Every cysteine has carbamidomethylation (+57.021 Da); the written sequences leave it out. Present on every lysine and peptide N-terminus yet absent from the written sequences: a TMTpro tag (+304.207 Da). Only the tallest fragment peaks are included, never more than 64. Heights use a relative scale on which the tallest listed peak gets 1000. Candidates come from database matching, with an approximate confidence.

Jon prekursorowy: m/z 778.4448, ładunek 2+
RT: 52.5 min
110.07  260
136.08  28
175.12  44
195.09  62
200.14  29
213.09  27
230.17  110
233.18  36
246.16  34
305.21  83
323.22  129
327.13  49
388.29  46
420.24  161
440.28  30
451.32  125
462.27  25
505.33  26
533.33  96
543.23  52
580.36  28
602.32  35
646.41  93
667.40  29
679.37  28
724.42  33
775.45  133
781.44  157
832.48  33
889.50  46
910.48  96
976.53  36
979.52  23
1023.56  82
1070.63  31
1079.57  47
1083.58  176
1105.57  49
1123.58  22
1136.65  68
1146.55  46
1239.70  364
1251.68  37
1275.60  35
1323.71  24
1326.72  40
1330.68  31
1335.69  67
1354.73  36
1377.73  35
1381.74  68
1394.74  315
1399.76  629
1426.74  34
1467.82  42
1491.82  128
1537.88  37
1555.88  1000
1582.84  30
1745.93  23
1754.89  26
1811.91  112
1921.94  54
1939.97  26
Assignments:
ion	m/z
y1 +K	451.32
y2 +E	580.36
y3 +S	667.40
y4 +G	724.42
y5 +G	781.44
y6 +E	910.48
y7 +L	1023.56
y8 +I	1136.65
b1 +D	420.24
b2 +I	533.33
b3 +L	646.41
b4 +E	775.45
b5 +G	832.48
b6 +G	889.50
b7 +S	976.53
b8 +E	1105.57
a2	505.33
precursor	1555.88
whole tag	305.21
Sequence: DILEGGSEK
Est. probability: 99%
Mods: only the fixed ones
Chemical formula: C55[13C]14H116N12[15N]4O23
Intensity explained: 40%
Backbone bonds with an ion: 8 of 8
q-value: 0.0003
Species: Rattus norvegicus

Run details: This sample is of Rattus norvegicus origin. The protease here was trypsin. For these measurements the instrument was Q Exactive HF.